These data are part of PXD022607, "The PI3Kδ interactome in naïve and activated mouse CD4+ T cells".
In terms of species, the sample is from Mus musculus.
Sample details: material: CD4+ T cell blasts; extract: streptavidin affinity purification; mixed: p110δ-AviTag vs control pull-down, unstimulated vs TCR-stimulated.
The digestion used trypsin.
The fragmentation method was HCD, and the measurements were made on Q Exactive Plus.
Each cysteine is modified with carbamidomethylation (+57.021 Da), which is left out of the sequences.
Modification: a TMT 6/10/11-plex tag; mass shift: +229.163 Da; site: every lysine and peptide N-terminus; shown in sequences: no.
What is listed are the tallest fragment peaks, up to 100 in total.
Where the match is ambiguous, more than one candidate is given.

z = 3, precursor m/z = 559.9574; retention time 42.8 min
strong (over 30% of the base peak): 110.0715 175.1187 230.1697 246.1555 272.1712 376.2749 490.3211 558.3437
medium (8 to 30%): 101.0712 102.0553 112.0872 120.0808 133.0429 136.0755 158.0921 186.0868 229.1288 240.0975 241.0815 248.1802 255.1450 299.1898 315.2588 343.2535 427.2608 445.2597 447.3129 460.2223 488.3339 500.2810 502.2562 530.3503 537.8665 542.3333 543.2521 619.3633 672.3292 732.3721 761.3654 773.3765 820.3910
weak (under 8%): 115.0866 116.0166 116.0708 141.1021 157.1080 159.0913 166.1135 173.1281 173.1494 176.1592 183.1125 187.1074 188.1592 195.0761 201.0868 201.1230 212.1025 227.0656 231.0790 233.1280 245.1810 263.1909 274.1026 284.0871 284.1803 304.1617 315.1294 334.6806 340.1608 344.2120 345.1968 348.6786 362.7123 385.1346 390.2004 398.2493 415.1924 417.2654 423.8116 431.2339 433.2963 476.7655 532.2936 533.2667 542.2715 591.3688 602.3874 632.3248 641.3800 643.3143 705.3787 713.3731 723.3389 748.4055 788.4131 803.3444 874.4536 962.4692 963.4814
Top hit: GGTLM[Oxidation]TVTGDVEPR (prob. 99%)
Mods: oxidation on M5 | Precursor error: -6.1 ppm | Matched intensity: 37% | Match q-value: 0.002 | Species: Mus musculus | Precursor neutral mass: 1676.850 Da | Order not shown by the fragments: G1-G2, T6-V7, G9-D10, V11-E12
Annotation:
m/z 175.1187: y_1 +R
m/z 272.1712: y_2 +P
m/z 500.2810: y_4 +VE
m/z 672.3292: y_6 +GD
m/z 773.3765: y_7 +T
m/z 344.2120: b_2 +GG
m/z 445.2597: b_3 +T
m/z 558.3437: b_4 +L
m/z 705.3787: b_5 +M[Oxidation]
m/z 157.1080: y_1-H2O
m/z 158.0921: y_1-NH3
m/z 255.1450: y_2-NH3
m/z 641.3800: b_5-CH4SO
m/z 788.4131: b_6-H2O
m/z 417.2654: a_3
m/z 530.3503: a_4
m/z 274.1026: int. TGD
m/z 102.0553: immonium E
m/z 112.0872: immonium R-NH3
m/z 230.1697: whole tag